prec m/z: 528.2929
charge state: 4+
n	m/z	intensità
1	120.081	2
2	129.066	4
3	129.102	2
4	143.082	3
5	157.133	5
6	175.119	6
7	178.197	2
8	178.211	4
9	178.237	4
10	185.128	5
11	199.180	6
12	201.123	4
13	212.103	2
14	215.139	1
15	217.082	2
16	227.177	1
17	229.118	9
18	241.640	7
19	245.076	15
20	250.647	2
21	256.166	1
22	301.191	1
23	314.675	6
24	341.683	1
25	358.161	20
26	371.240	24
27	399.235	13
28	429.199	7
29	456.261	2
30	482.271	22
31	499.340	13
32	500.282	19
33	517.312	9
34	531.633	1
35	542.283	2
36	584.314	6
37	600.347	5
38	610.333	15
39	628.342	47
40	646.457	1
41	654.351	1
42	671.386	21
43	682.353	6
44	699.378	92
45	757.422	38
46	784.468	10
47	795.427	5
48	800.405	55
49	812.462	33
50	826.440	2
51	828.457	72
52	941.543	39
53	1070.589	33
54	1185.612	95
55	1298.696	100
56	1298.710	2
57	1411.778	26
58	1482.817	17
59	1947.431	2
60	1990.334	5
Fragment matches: y1 175.119; y3 371.240; y4 499.340; y6 757.422; y7 828.457; y8 941.543; y9 1070.589; y10 1185.612; y11 1298.696; y12 1411.778; y13 1482.817; b3 399.235; b4 500.282; b4 2+ 250.647; b5 628.342; b5 2+ 314.675; b6 699.378; b7 812.462; b4-H2O 482.271; b4-H2O 2+ 241.640; b5-H2O 610.333; b6-NH3 682.353; b6-NH3 2+ 341.683; a5 600.347; a6 671.386; a7 784.468; internal AL-CO 157.133; internal AL 185.128; internal LL-CO 199.180; internal LD-CO 201.123; internal LT 215.139; internal DE-CO 217.082; internal LL 227.177; internal LD 229.118; internal DE 245.076; internal LDE 358.161; internal DELA 429.199
Candidate: RELTQALLDELAEEKPVR
Assignment confidence: 0.99
Formula: C91H156N26O31
Intensity explained: 88%
Cleavages seen: 13 of 17
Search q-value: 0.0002
Organism: Trichoplusia ni
Precursor neutral mass: 2109.142 Da
Order not fixed by the main ion series: R1-L3, P16-V17

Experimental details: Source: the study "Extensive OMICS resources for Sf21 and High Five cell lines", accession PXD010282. The study's record names Spodoptera frugiperda and Trichoplusia ni. Experimental condition: strain: High Five; material: cells; extract: tryptic peptides, high pH reversed-phase prefractionated; method: MaxQuant Andromeda peak list, HCD FTMS. Enzyme: trypsin. Fragments with a clear isotope pattern were recalculated as singly charged ions.